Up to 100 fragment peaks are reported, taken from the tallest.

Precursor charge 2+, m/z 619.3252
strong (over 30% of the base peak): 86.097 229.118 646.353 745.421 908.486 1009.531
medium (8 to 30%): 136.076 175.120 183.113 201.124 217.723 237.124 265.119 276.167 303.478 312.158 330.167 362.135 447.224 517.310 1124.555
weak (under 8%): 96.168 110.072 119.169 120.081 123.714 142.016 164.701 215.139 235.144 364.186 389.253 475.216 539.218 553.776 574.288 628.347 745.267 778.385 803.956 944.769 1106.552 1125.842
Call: LDTYVEQITR (high, 99%)
Modifications: none
Molecular formula: C54H88N14O19
Theoretical neutral mass: 1236.6350 Da
Error: +0.7 ppm
Share of listed intensity explained: 85%
Bonds covered: 9 of 9
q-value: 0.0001
Stretches of unproven order: none
Peak annotations:
  175.120 y1 +R
  276.167 y2 +T
  389.253 y3 +I
  517.310 y4 +Q
  646.353 y5 +E
  745.421 y6 +V
  908.486 y7 +Y
  1009.531 y8 +T
  1124.555 y9 +D
  229.118 b2 +LD
  330.167 b3 +T
  628.347 y5-H2O
  1106.552 y9-H2O
  553.776 y9-H2O++
  312.158 b3-H2O
  475.216 b4-H2O
  574.288 b5-H2O
  201.124 a2
  215.139 int(IT)
  237.124 int(TY-CO)
  265.119 int(TY)
  364.186 int(TYV)
  86.097 imm L/I
  136.076 imm Y

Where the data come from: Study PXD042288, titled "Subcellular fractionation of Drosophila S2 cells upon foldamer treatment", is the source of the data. The origin of the sample is Drosophila melanogaster. Proteolysis was carried out with trypsin. Spectra were recorded on Q Exactive HF using HCD fragmentation.